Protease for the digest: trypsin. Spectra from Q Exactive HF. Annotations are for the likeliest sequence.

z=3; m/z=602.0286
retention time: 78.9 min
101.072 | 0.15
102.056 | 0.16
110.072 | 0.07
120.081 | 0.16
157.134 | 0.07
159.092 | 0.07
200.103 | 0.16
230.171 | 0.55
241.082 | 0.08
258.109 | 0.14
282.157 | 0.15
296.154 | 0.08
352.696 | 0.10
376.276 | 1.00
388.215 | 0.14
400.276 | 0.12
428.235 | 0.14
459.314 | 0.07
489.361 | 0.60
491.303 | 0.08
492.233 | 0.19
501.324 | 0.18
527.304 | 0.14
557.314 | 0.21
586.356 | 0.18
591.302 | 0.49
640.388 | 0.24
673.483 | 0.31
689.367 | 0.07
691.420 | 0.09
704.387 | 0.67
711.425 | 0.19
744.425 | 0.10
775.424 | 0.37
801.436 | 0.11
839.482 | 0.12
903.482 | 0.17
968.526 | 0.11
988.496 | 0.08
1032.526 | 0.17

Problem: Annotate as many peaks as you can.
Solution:
ion	m/z
y_1	376.276
y_2	489.361
y_4	673.483
b_2	492.233
b_3	591.302
b_4	704.387
b_5	775.424
b_6	903.482
b_7	1032.526
b_2-CH4SO	428.235
b_3-CH4SO	527.304
b_4-CH4SO	640.388
b_5-CH4SO	711.425
b_6-CH4SO	839.482
b_7-CH4SO	968.526
AQ internal	200.103
QE internal	258.109
imm(Q)	101.072
imm(E)	102.056
whole tag	230.171

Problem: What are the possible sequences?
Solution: [TMT6plex]-M[Oxidation]DVLAQEVALLK[TMT6plex], confident

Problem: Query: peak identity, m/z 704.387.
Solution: The peak at m/z 704.387 is assigned to b_4, which represents the first 4 residues (MDVL), charge 1+.